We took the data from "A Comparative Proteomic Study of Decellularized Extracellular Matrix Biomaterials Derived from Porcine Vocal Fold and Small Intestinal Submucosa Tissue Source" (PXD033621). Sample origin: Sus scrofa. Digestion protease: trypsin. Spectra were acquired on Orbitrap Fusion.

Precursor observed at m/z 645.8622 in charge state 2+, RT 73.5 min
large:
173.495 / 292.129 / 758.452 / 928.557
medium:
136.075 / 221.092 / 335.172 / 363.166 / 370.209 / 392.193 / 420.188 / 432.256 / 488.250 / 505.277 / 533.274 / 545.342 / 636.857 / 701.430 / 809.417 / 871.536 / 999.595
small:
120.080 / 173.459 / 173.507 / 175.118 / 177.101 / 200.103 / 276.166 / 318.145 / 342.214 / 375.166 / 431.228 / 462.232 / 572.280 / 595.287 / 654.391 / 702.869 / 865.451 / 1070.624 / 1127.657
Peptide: YGAAGLGGVLGVTR - 0.99
PTMs: none
Formula: C57H95N17O17
Calculated monoisotopic mass: 1289.7092 Da
Precursor mass error: +0.5 ppm
Matched intensity: 78%
Measured neutral mass: 1289.710 Da
Residues the ladder does not order: G8-V9, G11-V12
Explained peaks:
- 136.075: imm. Y
- 175.118: y1+
- 200.103: int. GAA
- 221.092: b2+
- 276.166: y2+
- 292.129: b3+
- 335.172: a4+
- 342.214: y7-H2O++
- 363.166: b4+
- 392.193: a5+
- 420.188: b5+
- 432.256: y4+
- 505.277: a6+
- 533.274: b6+
- 545.342: y5+
- 572.280: b7-H2O+
- 636.857: precursor-H2O++
- 701.430: y7+
- 758.452: y8+
- 871.536: y9+
- 928.557: y10+
- 999.595: y11+
- 1070.624: y12+
- 1127.657: y13+